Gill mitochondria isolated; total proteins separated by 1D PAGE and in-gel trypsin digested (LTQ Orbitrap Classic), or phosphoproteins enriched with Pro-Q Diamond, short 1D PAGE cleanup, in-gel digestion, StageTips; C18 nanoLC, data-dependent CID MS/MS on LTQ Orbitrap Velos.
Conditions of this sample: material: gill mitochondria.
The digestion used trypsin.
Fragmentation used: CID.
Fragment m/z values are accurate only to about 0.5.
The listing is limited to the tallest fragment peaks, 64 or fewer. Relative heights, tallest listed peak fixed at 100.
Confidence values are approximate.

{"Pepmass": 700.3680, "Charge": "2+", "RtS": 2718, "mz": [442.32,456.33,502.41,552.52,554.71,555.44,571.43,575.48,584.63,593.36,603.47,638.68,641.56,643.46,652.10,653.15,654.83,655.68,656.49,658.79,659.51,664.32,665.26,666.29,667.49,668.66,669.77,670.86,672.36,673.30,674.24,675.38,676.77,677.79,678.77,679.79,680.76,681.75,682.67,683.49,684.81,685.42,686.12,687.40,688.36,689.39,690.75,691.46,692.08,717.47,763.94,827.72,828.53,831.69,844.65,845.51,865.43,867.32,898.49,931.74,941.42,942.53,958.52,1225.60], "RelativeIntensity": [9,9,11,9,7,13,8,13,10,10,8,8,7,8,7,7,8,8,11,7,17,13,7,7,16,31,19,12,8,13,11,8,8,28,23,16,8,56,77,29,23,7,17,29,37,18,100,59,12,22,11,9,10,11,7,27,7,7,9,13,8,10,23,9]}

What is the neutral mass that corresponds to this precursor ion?
1398.721 Da, calculated as (m/z − 1.00728) × 2.

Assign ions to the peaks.
502.41 y5
603.47 y6 +T
717.47 y7 +N
845.51 y8 +Q
958.52 y9 +L
593.36 y11²⁺ +NL
442.32 b4
555.44 b5 +L
898.49 b8 +QNT
1225.60 b12
828.53 y8-NH3
691.46 parent-H2O²⁺

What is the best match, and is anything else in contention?
1) DVNLLQNTGNGVR: confident, 99%

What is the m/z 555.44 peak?
The ion at m/z 555.44 is b5, corresponding to the first 5 residues (DVNLL), charge 1+.